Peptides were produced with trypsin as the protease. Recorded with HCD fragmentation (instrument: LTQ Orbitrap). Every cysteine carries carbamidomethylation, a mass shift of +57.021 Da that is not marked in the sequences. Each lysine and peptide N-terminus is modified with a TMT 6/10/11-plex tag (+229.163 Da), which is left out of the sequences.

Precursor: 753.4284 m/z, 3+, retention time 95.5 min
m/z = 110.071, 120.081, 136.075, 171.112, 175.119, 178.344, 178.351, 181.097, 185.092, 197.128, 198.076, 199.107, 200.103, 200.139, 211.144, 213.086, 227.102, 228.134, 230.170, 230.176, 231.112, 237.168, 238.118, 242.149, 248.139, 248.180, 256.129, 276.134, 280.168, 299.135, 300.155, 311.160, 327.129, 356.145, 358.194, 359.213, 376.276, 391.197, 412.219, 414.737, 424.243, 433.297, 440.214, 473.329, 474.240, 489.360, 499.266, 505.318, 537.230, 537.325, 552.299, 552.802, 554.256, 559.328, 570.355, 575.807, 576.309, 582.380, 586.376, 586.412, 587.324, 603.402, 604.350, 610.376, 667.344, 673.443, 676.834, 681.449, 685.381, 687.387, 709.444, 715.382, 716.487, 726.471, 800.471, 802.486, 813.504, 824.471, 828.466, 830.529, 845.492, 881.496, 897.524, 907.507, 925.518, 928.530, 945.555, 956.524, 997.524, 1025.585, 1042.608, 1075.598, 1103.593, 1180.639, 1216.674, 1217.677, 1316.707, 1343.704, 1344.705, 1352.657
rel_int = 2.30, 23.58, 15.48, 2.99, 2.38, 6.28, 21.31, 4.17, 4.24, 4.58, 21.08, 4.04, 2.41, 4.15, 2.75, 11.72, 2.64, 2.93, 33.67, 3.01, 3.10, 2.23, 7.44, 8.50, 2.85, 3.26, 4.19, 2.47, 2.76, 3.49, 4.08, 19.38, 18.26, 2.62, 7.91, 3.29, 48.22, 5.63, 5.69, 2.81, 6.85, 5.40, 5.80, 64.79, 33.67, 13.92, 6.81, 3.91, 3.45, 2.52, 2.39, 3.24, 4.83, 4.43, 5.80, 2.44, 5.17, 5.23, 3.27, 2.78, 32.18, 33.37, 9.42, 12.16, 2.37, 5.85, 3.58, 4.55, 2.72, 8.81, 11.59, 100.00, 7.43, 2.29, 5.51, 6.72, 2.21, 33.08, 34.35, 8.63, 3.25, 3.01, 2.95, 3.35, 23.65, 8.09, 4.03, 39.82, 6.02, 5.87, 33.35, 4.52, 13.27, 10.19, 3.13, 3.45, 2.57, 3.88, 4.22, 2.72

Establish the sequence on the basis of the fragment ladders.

In neutral form, the 3+ precursor at m/z 753.4284 has a mass of 2257.263 Da.

We read the y series from the C-terminus, starting from water plus a proton (19.018):
y1 376.276: +357.258 = K(+229.16)
y2 489.360: +113.084 = L/I
y3 603.402: +114.042 = N
y4 716.487: +113.085 = L/I
y5 830.529: +114.042 = N
y6 945.555: +115.026 = D
y7 1042.608: +97.053 = P
What is left from the last y ion to MH+: 1215.66 = an unresolved gap

In the b series, reading runs from the N-terminus and begins at a proton (1.007):
b1 359.213: +358.206 = E with the terminal +229.16
b2 474.240: +115.027 = D
b3 587.324: +113.084 = L/I
b4 715.382: +128.058 = Q
b5 828.466: +113.084 = L/I
b6 956.524: +128.058 = Q
b7 1103.593: +147.069 = F
b8 1216.674: +113.081 = L/I

With a calculated mass of 2257.272 Da, EDIQIQFLPDNINIK is the matched peptide. The ladders do not distinguish L from I.

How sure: near certain
Ion assignments: 120.081 [imm F] | 185.092 [int(PD-CO)] | 200.139 [int(NI-CO)] | 211.144 [int(LP)] | 213.086 [int(PD)] | 228.134 [int(NI)] | 230.170 [intact tag] | 242.149 [int(IQ)] | 248.139 [int(QF-CO)] | 276.134 [int(QF)] | 327.129 [int(PDN)] | 359.213 [b1] | 376.276 [y1] | 440.214 [int(LPDN)] | 474.240 [b2] | 489.360 [y2] | 554.256 [int(PDNIN)] | 559.328 [a3] | 586.376 [y3-NH3] | 587.324 [b3] | 603.402 [y3] | 667.344 [int(PDNINI)] | 687.387 [a4] | 715.382 [b4] | 716.487 [y4] | 800.471 [a5] | 813.504 [y5-NH3] | 828.466 [b5] | 830.529 [y5] | 928.530 [y6-NH3] | 945.555 [y6] | 956.524 [b6] | 1025.585 [y7-NH3] | 1042.608 [y7] | 1075.598 [a7] | 1103.593 [b7] | 1216.674 [b8] | 1217.677 [b8 M+1]